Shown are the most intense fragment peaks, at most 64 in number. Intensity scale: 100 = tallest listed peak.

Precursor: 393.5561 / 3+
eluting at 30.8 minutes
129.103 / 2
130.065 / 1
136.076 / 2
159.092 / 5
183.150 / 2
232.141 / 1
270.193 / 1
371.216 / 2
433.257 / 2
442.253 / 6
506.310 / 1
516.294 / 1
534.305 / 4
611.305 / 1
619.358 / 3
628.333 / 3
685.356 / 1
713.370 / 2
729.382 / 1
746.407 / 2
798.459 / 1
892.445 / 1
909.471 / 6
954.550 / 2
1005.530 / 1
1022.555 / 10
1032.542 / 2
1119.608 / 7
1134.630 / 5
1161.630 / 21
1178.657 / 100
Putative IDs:
1. RIYTWARGR | 0.99
Mods: none
Monoisotopic mass: 1177.6469 Da
Precursor error: -0.3 ppm
Share of listed intensity explained: 75%
Bond coverage: 5 of 8
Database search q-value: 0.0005
Taxon: Homo sapiens
Measured neutral mass: 1177.646 Da
Order taken from the database: W5-R7, G8-R9
Identified fragments: Imm-Y = 136.08; Imm-W = 159.09; y2 = 232.14; b2 = 270.19; y3-NH3 = 371.22; b3 = 433.26; y4-NH3 = 442.25; a4 = 506.31; b4-H2O = 516.29; b4 = 534.31; y5-NH3 = 628.33; y6-NH3 = 729.38; y6 = 746.41; y7-NH3 = 892.45; y7 = 909.47; y8-NH3 = 1005.53; y8 = 1022.56; p = 1178.66

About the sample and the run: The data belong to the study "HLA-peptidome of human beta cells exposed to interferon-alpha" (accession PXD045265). Sample: Homo sapiens. Immunopeptidomics of the human ECN90 beta-cell line, resting or exposed to interferon-alpha, to see how the cytokine changes the HLA class I peptide repertoire. Only interferon-alpha-treated runs are present in this subset, with biological replicates split into odd and even HPLC fractions. Sample details: strain: ECN90 beta-cell line; material: pancreatic beta cells; treatment: interferon-alpha; fraction: odd HPLC fractions pool. Enzyme field: none; sample not digested. The instrument used was Q Exactive HF.